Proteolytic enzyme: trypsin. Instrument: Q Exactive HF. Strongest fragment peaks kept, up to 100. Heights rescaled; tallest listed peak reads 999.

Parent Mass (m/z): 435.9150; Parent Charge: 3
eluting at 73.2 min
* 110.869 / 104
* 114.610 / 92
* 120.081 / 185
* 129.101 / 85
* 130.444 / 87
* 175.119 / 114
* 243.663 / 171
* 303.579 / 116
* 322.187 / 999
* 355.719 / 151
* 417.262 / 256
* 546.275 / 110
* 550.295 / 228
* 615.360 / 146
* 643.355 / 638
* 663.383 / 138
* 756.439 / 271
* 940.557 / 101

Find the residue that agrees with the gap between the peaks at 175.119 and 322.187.
Here the gap is 147.068, a match for phenylalanine (F) with its residue mass of 147.068.

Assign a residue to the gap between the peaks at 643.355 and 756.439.
Taking the difference yields 113.084, in agreement with leucine or isoleucine (L/I), residue mass 113.084.

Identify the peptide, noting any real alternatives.
FRLPELLDFR
Confidence in the match: almost certain, 99%

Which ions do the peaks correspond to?
175.119: y1 | 322.187: y2 | 550.295: y4 | 663.383: y5 | 417.262: b3 | 643.355: b5 | 756.439: b6 | 615.360: a5 | 120.081: immonium F

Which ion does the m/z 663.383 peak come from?
Peak at m/z 663.383, assigned y5: the last 5 residues (LLDFR), charge 1+.

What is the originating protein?
Long-chain-fatty-acid--CoA ligase (ACSL1, A0AAA9TPD6), residues 81 to 90.

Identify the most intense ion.
What appears at m/z 322.187 is y2, namely the last 2 residues (FR), charge 1+.